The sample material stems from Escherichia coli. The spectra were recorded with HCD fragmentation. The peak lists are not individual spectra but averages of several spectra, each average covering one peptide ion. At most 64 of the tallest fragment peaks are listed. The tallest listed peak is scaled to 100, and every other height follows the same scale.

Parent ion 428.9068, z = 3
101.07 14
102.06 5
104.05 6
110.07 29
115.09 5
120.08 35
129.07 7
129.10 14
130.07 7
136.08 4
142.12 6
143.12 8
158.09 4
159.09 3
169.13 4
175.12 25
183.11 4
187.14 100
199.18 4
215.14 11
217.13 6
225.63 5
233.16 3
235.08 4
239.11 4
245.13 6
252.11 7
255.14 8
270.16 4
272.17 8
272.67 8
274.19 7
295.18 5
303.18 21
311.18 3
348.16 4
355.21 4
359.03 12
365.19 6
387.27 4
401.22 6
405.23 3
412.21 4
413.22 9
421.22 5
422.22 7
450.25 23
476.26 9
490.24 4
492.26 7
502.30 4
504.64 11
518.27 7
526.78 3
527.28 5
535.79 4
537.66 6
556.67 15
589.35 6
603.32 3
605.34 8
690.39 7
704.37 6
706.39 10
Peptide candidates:
* TILNHTL[Oxidation]GFPR | 80%
* TIINHTL[Oxidation]GFPR | 15%
Peak assignments for the first candidate:
mz,ion
187.14,a2
120.08,imm. F
110.07,imm. H
175.12,y1
303.18,y5(2+)
215.14,b2
706.39,y6
476.26,y4
413.22,y7-H2O(2+)
272.17,y2
255.14,y2-NH3
605.34,y5
422.22,y7(2+)
252.11,internal NH
365.19,internal LNH
217.13,internal FP-CO
245.13,internal FP
527.28,y9-NH3(2+)
158.09,y1-NH3
535.79,y9(2+)
239.11,internal HT
405.23,b7(2+)
526.78,y9-H2O(2+)